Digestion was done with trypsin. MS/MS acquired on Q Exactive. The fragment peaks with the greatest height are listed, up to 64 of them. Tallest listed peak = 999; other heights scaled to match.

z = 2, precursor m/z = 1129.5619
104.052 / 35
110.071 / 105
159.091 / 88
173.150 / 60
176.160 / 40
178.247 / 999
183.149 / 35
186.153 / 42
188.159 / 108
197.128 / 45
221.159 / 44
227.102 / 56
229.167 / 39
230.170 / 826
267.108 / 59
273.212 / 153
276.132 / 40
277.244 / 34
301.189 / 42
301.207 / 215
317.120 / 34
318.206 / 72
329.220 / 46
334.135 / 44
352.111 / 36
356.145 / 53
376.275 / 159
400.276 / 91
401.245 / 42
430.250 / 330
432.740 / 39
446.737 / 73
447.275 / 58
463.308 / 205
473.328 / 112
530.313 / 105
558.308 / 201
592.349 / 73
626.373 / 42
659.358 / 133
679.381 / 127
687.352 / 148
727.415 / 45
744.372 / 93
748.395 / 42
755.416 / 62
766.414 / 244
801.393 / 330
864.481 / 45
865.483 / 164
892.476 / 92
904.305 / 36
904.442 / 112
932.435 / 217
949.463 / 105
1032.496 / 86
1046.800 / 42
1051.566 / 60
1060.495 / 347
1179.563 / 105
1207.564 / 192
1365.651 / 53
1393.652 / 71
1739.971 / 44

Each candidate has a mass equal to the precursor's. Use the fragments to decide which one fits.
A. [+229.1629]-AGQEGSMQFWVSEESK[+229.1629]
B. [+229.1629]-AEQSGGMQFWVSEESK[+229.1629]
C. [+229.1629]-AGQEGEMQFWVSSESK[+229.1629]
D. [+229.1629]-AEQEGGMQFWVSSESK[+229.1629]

D: [+229.1629]-AEQEGGMQFWVSSESK[+229.1629]. Match counts for b and y ions: 4 for A, 6 for B, 13 for C and 17 for D.

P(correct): 99%
Peaks accounted for:
m/z 104.052: imm(M)
m/z 159.091: imm(W)
m/z 230.170: tag ion
m/z 273.212: a1+
m/z 276.132: QF internal
m/z 301.207: b1+
m/z 376.275: y1+
m/z 430.250: b2+
m/z 463.308: y2+
m/z 530.313: a3+
m/z 558.308: b3+
m/z 592.349: y3+
m/z 659.358: a4+
m/z 679.381: y4+
m/z 687.352: b4+
m/z 744.372: b5+
m/z 766.414: y5+
m/z 801.393: b6+
m/z 865.483: y6+
m/z 904.442: a7+
m/z 932.435: b7+
m/z 1032.496: a8+
m/z 1051.566: y7+
m/z 1060.495: b8+
m/z 1179.563: a9+
m/z 1207.564: b9+
m/z 1365.651: a10+
m/z 1393.652: b10+